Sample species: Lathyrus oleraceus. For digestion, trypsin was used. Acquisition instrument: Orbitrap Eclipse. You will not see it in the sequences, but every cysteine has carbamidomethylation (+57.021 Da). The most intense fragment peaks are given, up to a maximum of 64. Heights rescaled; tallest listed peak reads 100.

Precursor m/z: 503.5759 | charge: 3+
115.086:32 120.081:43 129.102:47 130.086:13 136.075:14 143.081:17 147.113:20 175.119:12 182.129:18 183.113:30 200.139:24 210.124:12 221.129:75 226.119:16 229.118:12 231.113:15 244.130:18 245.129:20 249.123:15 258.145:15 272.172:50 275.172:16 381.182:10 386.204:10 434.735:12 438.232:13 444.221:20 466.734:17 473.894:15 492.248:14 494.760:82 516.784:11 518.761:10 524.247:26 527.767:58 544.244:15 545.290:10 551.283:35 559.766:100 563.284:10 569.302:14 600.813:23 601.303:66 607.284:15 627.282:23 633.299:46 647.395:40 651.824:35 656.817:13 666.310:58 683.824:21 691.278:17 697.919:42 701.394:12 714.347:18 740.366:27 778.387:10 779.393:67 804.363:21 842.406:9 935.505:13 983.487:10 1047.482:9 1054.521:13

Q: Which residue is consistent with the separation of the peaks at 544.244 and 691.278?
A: The two peaks differ by 147.034; this matches methionine (M) with oxidation, residue mass 147.035.

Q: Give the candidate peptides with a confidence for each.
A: AATFADKLM(ox)YSM(ox)K (confidence 0.99)

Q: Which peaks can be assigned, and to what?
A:
115.09 → a2
120.08 → F immonium
129.10 → y1-18
130.09 → y1-17
136.08 → Y immonium
143.08 → b2
147.11 → y1
226.12 → b3-18
244.13 → b3
381.18 → y3
434.74 → y7-64^2
444.22 → b5-18
466.73 → y7^2
492.25 → y8-64^2
524.25 → y8^2
527.77 → y9-64^2
544.24 → y4
559.77 → y9^2
601.30 → y10-64^2
627.28 → y5-64
633.30 → y10^2
651.82 → y11-64^2
683.82 → y11^2
691.28 → y5
740.37 → y6-64
804.36 → y6
983.49 → y8-64
1047.48 → y8
1054.52 → y9-64

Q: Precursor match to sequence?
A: The calculated m/z is 503.5756, so the error is +0.5 ppm.